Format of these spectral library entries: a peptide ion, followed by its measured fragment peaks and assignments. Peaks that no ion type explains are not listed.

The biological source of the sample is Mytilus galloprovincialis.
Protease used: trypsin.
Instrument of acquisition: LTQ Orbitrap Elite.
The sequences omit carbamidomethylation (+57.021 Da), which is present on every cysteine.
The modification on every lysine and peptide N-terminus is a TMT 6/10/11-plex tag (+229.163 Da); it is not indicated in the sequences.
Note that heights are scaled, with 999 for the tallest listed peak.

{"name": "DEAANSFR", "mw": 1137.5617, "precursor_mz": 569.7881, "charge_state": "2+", "peakList": [
  {"mz": 120.081, "intensity": 440, "label": "immonium F"},
  {"mz": 158.092, "intensity": 207, "label": "y1-NH3"},
  {"mz": 175.119, "intensity": 938, "label": "y1"},
  {"mz": 230.171, "intensity": 675, "label": "cleaved tag"},
  {"mz": 322.187, "intensity": 334, "label": "y2"},
  {"mz": 345.197, "intensity": 331, "label": "b1"},
  {"mz": 474.240, "intensity": 192, "label": "b2"},
  {"mz": 506.236, "intensity": 184, "label": "y4-NH3"},
  {"mz": 545.278, "intensity": 541, "label": "b3"},
  {"mz": 616.311, "intensity": 604, "label": "b4"},
  {"mz": 665.334, "intensity": 274, "label": "y6"},
  {"mz": 730.357, "intensity": 624, "label": "b5"},
  {"mz": 794.379, "intensity": 999, "label": "y7"}
]}
Certainty: 99%

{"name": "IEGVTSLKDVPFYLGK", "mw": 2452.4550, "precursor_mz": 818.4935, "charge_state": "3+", "peakList": [
  {"mz": 136.076, "intensity": 98, "label": "immonium Y"},
  {"mz": 230.171, "intensity": 875, "label": "cleaved tag"},
  {"mz": 315.259, "intensity": 248, "label": "a1"},
  {"mz": 343.254, "intensity": 99, "label": "b1"},
  {"mz": 376.276, "intensity": 142, "label": "y1"},
  {"mz": 433.296, "intensity": 256, "label": "y2"},
  {"mz": 472.298, "intensity": 102, "label": "b2"},
  {"mz": 529.320, "intensity": 116, "label": "b3"},
  {"mz": 546.380, "intensity": 172, "label": "y3"},
  {"mz": 600.395, "intensity": 107, "label": "a4"},
  {"mz": 628.389, "intensity": 142, "label": "b4"},
  {"mz": 709.446, "intensity": 173, "label": "y4"},
  {"mz": 798.453, "intensity": 109, "label": "b6-H2O"},
  {"mz": 856.516, "intensity": 111, "label": "y5"},
  {"mz": 953.565, "intensity": 999, "label": "y6"},
  {"mz": 1052.636, "intensity": 127, "label": "y7"},
  {"mz": 1401.830, "intensity": 297, "label": "b9"}
]}
Certainty: 99%

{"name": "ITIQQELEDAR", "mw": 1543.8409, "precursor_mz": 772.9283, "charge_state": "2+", "peakList": [
  {"mz": 158.093, "intensity": 101, "label": "y1-NH3"},
  {"mz": 175.120, "intensity": 192, "label": "y1"},
  {"mz": 230.171, "intensity": 609, "label": "cleaved tag"},
  {"mz": 246.156, "intensity": 999, "label": "y2"},
  {"mz": 315.260, "intensity": 166, "label": "a1"},
  {"mz": 343.255, "intensity": 199, "label": "b1"},
  {"mz": 361.185, "intensity": 197, "label": "y3"},
  {"mz": 444.302, "intensity": 226, "label": "b2"},
  {"mz": 557.385, "intensity": 281, "label": "b3"},
  {"mz": 603.311, "intensity": 211, "label": "y5"},
  {"mz": 685.445, "intensity": 269, "label": "b4"},
  {"mz": 813.502, "intensity": 195, "label": "b5"},
  {"mz": 860.408, "intensity": 112, "label": "y7"},
  {"mz": 942.546, "intensity": 224, "label": "b6"},
  {"mz": 1055.627, "intensity": 123, "label": "b7"},
  {"mz": 1101.565, "intensity": 96, "label": "y9"},
  {"mz": 1202.600, "intensity": 718, "label": "y10"},
  {"mz": 1299.692, "intensity": 138, "label": "b9"}
]}
Certainty: 99%